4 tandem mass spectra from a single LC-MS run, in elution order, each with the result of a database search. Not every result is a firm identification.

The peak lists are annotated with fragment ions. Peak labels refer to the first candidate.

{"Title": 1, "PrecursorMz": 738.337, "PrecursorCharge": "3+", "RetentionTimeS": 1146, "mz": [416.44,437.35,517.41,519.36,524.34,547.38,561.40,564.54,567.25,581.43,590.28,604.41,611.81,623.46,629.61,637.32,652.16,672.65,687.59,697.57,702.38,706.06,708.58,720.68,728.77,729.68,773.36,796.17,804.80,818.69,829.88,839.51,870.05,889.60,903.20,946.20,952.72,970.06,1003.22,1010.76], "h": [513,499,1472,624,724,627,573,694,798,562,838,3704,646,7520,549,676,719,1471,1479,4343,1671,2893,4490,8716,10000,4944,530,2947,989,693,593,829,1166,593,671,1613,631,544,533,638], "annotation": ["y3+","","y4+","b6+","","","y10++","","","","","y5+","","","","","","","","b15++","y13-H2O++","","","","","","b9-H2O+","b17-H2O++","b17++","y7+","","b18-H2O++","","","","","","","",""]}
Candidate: SSESGATNGDGQSSETISTIQR isolated at M+1 (prob. 0.90)
Mods: none
Elemental formula: C85H142N28O41
Calculated monoisotopic mass: 2210.9887 Da
Share of listed intensity explained: 25%
Measured neutral mass: 2211.989 Da (M+1 peak)

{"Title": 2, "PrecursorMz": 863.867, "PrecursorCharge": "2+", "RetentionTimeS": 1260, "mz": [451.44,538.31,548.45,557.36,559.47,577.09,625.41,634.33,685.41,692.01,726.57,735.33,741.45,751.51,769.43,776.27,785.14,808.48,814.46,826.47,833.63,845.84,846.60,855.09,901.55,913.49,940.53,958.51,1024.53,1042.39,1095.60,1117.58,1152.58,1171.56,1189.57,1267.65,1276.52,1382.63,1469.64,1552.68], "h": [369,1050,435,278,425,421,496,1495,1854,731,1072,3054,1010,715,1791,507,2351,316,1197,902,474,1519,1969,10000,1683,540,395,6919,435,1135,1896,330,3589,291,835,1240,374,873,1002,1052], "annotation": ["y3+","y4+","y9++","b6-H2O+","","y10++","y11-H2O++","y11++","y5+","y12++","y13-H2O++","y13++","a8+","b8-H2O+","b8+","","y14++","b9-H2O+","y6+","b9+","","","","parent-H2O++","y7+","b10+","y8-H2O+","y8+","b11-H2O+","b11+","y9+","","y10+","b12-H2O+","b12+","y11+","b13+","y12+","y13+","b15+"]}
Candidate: ASVSDN[+0.9840]GHGSEFSFER (prob. 0.98)
Mods: deamidation on N6
Elemental formula: C72H103N21O29
Calculated monoisotopic mass: 1725.7231 Da
Share of listed intensity explained: 91%
Measured neutral mass: 1725.719 Da

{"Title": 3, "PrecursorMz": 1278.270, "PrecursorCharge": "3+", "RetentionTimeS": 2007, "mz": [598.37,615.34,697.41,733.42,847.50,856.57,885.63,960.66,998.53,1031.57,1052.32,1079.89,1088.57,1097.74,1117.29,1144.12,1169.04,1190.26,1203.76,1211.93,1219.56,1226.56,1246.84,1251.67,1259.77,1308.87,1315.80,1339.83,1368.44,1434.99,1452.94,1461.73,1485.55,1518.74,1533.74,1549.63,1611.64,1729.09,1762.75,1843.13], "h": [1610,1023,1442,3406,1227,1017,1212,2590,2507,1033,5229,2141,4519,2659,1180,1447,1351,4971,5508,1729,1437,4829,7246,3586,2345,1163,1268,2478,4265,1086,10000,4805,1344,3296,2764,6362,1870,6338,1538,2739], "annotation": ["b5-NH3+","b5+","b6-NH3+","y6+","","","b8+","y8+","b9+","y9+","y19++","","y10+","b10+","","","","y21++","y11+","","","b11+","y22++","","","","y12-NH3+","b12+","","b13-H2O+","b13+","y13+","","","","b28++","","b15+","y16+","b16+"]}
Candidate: QLPYLVGNIVEILEM[+15.9949]NPEDDAEEDGANIDLDSQR isolated at M+2 (prob. 0.85)
Mods: oxidation on M15
Elemental formula: C162H256N42O63S
Calculated monoisotopic mass: 3829.7840 Da
Share of listed intensity explained: 73%
Measured neutral mass: 3831.788 Da (M+2 peak)

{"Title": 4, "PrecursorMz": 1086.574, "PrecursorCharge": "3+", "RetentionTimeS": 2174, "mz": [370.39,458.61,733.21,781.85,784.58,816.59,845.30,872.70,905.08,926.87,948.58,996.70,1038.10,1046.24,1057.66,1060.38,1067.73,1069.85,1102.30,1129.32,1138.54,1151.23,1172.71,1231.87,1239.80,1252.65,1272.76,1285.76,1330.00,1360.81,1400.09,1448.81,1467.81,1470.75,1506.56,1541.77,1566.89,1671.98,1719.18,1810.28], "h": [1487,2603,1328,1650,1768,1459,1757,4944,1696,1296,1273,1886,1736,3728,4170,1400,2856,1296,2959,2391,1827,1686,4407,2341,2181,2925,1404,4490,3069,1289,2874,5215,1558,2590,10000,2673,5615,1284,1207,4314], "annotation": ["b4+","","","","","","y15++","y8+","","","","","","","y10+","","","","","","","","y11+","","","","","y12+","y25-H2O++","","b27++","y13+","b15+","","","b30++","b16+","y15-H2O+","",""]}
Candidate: NIAAPLDPAAFSDALVQIYLDNAGDLELVAR isolated at M+2 (prob. 0.80) or NIAAPLDPAAFSDALVQ[+0.9840]IYLDNAGDLELVAR isolated at M+1 (prob. 0.05)
Measured neutral mass: 3256.700 Da (M+2 peak)

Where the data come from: The analysed material came from Arabidopsis thaliana. The sample: material: cell suspension culture; strain: PSB-D. Proteins were cut into peptides with trypsin. Data were collected on LTQ Orbitrap Velos. The fragment scans are low resolution (about ±0.5 m/z).